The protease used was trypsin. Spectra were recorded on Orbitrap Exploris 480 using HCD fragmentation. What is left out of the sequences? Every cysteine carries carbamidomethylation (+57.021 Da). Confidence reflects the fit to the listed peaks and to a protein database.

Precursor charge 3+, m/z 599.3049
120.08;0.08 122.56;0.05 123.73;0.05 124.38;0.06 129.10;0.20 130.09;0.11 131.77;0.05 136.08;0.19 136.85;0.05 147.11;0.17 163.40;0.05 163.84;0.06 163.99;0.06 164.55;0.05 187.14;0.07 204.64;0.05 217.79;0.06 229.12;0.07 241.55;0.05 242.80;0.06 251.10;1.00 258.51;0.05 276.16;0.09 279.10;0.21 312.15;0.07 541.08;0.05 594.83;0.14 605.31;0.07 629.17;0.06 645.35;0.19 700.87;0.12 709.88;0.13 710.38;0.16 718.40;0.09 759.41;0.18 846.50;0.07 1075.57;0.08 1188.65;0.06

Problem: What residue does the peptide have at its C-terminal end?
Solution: K = lysine.

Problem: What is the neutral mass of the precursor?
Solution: The value is 1794.893 Da, the product of (m/z − 1.00728) and 3.

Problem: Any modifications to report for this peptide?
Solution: No modifications to list.

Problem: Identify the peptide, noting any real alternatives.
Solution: DYVETLNDKIESLEK
Reliability: very strong
Runners-up: none close

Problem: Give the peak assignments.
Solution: 129.10 (y1-H2O) | 130.09 (y1-NH3) | 136.08 (imm. Y) | 147.11 (y1) | 229.12 (int(VE)) | 251.10 (a2) | 276.16 (y2) | 279.10 (b2) | 594.83 (y10++) | 605.31 (y5) | 645.35 (y11++) | 700.87 (y12-H2O++) | 709.88 (y12++) | 710.38 (y12++ M+1) | 718.40 (y6) | 759.41 (y13++) | 846.50 (y7) | 1075.57 (y9) | 1188.65 (y10)

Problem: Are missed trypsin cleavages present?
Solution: 1: after K9.

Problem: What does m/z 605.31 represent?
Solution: Identity of m/z 605.31: y5 - the last 5 residues (ESLEK), charge 1+.

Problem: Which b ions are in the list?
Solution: b2.

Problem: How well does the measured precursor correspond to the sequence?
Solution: Calculated m/z: 599.3035; error: +2.3 ppm.